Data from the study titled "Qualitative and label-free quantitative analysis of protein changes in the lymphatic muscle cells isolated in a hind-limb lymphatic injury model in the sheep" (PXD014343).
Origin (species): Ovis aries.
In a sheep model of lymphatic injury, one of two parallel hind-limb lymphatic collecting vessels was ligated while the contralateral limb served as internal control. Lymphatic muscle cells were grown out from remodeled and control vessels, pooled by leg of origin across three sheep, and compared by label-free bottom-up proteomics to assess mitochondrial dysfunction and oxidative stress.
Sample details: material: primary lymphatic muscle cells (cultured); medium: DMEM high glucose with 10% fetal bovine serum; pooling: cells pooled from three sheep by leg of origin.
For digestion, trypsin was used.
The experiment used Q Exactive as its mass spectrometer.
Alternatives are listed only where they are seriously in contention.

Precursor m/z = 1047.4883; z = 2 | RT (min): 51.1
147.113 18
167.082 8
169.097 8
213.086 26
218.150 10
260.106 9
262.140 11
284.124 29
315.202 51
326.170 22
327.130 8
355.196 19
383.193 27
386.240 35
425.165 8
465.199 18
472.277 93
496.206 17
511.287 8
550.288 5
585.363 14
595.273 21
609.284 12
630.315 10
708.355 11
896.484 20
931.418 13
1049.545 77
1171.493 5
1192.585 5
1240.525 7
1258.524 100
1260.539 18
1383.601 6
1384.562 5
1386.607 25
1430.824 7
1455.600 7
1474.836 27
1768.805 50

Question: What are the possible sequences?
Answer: IPDPDAVKPDDWDEDAPAK
Confidence: near certain

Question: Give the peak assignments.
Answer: 147.11 (y1 +K) | 218.15 (y2 +A) | 315.20 (y3 +P) | 386.24 (y4 +A) | 630.32 (y6 +ED) | 931.42 (y8 +WD) | 1258.52 (y11 +PDD) | 1386.61 (y12 +K) | 1768.81 (y16) | 326.17 (b3 +IPD) | 609.28 (b6 +PDA) | 708.36 (b7 +V) | 169.10 (int. AP) | 213.09 (int. PD) | 284.12 (int. PDA) | 383.19 (int. PDAV) | 425.17 (int. PDPD) | 496.21 (int. PDPDA) | 511.29 (int. PDAVK) | 595.27 (int. PDPDAV)

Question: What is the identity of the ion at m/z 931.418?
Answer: The peak at m/z 931.418 belongs to y8, i.e. the last 8 residues (WDEDAPAK), charge 1+.

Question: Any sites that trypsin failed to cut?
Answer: None were missed.

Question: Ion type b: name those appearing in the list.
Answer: b3, b6 and b7.

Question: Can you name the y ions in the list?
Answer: y1, y2, y3, y4, y6, y8, y11, y12 and y16.